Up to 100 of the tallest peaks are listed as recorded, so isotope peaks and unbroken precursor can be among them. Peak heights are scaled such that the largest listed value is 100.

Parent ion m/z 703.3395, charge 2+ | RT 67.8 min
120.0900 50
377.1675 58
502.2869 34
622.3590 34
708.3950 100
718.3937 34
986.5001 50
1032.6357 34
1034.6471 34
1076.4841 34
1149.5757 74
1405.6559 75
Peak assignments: 708.3950 (y5); 986.5001 (y7); 1149.5757 (y8)
What it could be:
* AGQYFMSIFWR 0.90
Calculated monoisotopic mass: 1404.6649 Da; From protein: N-acetyltransferase 8F1 (Nat8f1, Q9JIZ0); Protein positions: 196-206; Protein's organism: Mus musculus; Observed mass: 1404.664 Da; Stretches of unproven order: A1-Q3, F5-M6, S7-R11

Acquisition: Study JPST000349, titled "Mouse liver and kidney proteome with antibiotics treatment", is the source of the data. Source species: Mus musculus. Enzymatic digestion was performed using trypsin. The measurements were made on TripleTOF 5600.